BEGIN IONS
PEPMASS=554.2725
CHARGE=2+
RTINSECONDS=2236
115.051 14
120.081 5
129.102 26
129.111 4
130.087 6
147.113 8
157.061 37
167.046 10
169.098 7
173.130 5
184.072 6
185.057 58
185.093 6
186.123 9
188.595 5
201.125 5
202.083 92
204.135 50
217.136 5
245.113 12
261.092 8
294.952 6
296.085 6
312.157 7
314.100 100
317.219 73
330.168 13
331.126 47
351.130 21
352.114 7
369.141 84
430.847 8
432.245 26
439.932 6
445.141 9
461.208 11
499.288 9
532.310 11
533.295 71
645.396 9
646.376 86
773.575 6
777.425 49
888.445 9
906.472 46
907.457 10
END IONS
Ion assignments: 147.11 is y(1), 204.14 is y(2), 317.22 is y(3), 432.25 is y(4), 533.30 is y(5), 646.38 is y(6), 777.43 is y(7), 906.47 is y(8), 202.08 is b(2), 331.13 is b(3), 129.10 is y(1)-H2O, 130.09 is y(1)-NH3, 186.12 is y(2)-H2O, 888.45 is y(8)-H2O, 184.07 is b(2)-H2O, 185.06 is b(2)-NH3, 314.10 is b(3)-NH3, 445.14 is b(4)-NH3, 261.09 is int(EM), 312.16 is int(ITN(+0.98)-H2O), 330.17 is int(ITN(+0.98)), 461.21 is int(MITN(+0.98))
Rank 1: SNEMITN(+0.98)LGK
Conf.: very high
Close rivals: -
PTMs: deamidation on N7; Chemical formula: C45H78N12O18S; Calculated monoisotopic mass: 1106.5278 Da; Mass error: +2.4 ppm; Cleavages seen: 8 of 9; Species: Homo sapiens; Order not shown by the fragments: S1-N2

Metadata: The sample derives from Homo sapiens. The protease here was trypsin. Which fragmentation method? HCD.